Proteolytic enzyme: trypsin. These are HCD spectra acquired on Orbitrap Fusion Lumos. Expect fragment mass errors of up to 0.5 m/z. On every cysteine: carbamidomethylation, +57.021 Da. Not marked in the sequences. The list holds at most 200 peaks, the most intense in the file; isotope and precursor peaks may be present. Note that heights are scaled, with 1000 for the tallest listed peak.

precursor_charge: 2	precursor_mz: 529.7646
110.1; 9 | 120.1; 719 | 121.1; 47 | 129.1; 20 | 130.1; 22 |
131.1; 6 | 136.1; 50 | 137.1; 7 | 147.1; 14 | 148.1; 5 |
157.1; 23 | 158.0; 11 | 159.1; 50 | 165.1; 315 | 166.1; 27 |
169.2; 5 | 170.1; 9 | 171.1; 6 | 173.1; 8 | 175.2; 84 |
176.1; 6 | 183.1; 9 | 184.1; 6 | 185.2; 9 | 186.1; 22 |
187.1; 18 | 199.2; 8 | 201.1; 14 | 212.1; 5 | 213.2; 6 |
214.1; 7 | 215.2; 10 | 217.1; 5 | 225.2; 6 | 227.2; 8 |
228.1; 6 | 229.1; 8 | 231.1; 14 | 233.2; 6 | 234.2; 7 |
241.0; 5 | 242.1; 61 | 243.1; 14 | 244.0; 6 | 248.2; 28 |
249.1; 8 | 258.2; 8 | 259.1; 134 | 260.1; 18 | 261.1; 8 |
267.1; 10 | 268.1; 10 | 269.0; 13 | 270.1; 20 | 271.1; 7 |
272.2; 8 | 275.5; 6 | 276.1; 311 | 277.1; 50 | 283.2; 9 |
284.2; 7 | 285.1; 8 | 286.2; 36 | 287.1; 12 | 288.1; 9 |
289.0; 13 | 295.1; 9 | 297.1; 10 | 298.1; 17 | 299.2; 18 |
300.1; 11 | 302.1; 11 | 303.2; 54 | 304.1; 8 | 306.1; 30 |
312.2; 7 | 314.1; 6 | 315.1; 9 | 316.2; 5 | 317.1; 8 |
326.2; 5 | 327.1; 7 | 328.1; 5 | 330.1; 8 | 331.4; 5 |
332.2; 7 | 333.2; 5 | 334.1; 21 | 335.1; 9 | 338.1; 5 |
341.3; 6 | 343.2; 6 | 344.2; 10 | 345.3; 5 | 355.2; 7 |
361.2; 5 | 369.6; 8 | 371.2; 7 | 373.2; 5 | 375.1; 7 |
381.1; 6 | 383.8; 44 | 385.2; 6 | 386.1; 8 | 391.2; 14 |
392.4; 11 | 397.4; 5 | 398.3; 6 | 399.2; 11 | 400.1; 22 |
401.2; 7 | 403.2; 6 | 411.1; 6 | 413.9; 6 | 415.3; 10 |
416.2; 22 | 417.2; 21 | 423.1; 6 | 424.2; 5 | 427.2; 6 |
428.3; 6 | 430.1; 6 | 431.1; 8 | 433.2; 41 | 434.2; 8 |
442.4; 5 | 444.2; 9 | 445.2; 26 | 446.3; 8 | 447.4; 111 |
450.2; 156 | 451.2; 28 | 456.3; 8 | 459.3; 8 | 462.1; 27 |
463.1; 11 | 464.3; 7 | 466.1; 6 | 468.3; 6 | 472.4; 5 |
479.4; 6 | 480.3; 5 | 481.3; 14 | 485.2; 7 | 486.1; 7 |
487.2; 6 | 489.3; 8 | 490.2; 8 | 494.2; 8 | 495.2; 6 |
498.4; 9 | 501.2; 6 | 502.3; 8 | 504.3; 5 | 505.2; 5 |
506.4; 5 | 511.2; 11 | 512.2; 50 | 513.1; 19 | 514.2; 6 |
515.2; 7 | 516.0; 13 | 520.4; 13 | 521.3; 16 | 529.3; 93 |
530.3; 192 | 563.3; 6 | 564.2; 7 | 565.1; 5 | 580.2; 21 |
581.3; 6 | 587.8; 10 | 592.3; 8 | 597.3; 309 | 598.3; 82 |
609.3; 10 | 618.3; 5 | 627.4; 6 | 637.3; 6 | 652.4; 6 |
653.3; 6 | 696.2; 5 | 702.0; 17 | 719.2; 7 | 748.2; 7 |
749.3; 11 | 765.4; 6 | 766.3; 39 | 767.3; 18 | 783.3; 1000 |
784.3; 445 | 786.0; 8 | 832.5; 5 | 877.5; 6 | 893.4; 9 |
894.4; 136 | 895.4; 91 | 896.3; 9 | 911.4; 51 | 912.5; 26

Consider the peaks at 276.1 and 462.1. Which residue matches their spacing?
Subtraction gives 186.0, which matches the residue mass of tryptophan (W) (186.1).

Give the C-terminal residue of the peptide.
R (arginine).

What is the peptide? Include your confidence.
FQWFFQR (99%)

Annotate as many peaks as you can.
{"157.1": "y1-H2O", "159.1": "immonium W", "175.2": "y1", "248.2": "a2", "259.1": "b2-NH3", "276.1": "b2", "286.2": "y2-NH3", "303.2": "y2", "433.2": "y3-NH3", "434.2": "y3-NH3+i", "445.2": "b3-NH3", "446.3": "b3-NH3+i", "450.2": "y3", "451.2": "y3+i", "462.1": "b3", "463.1": "b3+i", "580.2": "y4-NH3", "581.3": "y4-NH3+i", "597.3": "y4", "598.3": "y4+i", "766.3": "y5-NH3", "767.3": "y5-NH3+i", "783.3": "y5", "784.3": "y5+i", "894.4": "y6-NH3", "895.4": "y6-NH3+i", "911.4": "y6", "912.5": "y6+i"}

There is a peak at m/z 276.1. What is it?
m/z 276.1 represents b2, namely the first 2 residues (FQ), charge 1+.

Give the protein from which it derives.
Myomesin-3 (MYOM3, Q5VTT5), residues 1151 to 1157.

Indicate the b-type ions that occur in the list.
b2 and b3.

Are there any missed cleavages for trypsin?
No missed sites.